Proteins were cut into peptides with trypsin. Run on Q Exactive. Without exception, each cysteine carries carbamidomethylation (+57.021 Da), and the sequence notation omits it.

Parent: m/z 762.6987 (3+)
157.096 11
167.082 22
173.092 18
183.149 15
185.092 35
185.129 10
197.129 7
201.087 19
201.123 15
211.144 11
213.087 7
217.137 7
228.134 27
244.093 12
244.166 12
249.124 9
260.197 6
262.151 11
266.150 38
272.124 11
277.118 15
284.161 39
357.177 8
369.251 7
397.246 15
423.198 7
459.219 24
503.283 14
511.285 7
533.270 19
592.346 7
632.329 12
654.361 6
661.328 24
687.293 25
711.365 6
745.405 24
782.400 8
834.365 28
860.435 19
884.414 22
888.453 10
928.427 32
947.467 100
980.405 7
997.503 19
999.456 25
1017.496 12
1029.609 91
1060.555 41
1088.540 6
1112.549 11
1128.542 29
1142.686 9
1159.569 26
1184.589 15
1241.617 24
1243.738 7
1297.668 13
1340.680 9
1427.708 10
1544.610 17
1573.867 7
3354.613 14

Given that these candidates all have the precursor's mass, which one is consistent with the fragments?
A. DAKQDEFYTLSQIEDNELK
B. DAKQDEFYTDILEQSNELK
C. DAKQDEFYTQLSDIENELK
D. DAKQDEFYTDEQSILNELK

C = DAKQDEFYTQLSDIENELK. Counting the matched b and y ions gives 5 for A, 4 for B, 9 for C and 4 for D.

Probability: 99%
Assigned peaks:
260.197	y2
357.177	IEN internal
503.283	y4
632.329	y5
687.293	b6
745.405	y6
834.365	b7
860.435	y7
947.467	y8
980.405	b8-NH3
1060.555	y9
Apparently also in the isolation window: AEAPLTQAYFGVDLSDQTLPINLGYKPK/4 at m/z 763.15, with b2 201.087, y2 244.166, b3 272.124, y5 592.346, b7 711.365, b8 782.400, y9 1029.609, y10 1142.686, y11 1243.738, y14 1573.867